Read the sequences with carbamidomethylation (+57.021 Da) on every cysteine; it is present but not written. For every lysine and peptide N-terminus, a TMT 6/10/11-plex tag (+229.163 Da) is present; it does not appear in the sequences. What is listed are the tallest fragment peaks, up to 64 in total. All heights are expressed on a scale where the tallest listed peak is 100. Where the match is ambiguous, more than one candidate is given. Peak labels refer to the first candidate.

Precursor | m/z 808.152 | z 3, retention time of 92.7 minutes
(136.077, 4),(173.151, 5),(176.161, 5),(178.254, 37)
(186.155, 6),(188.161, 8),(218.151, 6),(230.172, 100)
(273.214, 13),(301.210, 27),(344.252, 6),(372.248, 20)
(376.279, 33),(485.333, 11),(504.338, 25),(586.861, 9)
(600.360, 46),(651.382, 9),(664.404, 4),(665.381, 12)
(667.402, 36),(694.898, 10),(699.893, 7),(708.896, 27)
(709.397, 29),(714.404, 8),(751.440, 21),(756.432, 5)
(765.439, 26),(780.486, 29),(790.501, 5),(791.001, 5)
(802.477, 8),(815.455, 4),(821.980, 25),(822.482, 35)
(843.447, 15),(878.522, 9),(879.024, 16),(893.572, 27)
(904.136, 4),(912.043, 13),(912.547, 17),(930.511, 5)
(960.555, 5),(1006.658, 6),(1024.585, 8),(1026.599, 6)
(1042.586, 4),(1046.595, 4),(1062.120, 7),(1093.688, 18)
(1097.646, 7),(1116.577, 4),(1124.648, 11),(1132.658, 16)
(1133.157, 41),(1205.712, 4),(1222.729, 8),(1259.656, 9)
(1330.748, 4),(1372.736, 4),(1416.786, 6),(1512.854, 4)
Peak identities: imm. Y 136.077, whole tag 230.172, a1 273.214, b1 301.210, a2 344.252, b2 372.248, y1 376.279, b3 485.333, y2 504.338, b4 600.360, b8++ 665.381, y3 667.402, b9-H2O++ 699.893, b9++ 708.896, b9++ isotope 709.397, b5 714.404, b10-H2O++ 756.432, b10++ 765.439, y4 780.486, y9++ 790.501, y9++ isotope 791.001, precursor-NH3+++ 802.477, a6 815.455, b11++ 821.980, b11++ isotope 822.482, b6 843.447, b12++ 878.522, b12++ isotope 879.024, y5 893.572, y11++ 912.043, y11++ isotope 912.547, y12-H2O++ 960.555, y6 1006.658, y7 1093.688, y8-NH3 1205.712, y8 1222.729, b9 1416.786, b10-NH3 1512.854
Candidate: AALDNEKESILLYQK
Estimated probability: 99%
Formula: C101[13C]12H187N22[15N]3O32; Backbone bonds with an ion: 14 of 14; Organism: Desulfitobacterium hafniense; Precursor neutral mass: 2421.434 Da; Stretches of unproven order: none

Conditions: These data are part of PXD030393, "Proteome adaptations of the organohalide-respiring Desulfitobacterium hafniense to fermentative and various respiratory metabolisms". The sample derives from Desulfitobacterium hafniense DCB-2. Sample conditions: strain: DCB-2; material: cells; extract: OFF-Gel peptide fraction; fraction: 03. The protein sample was treated with trypsin for digestion. Run on Orbitrap Fusion Lumos, fragmented with HCD.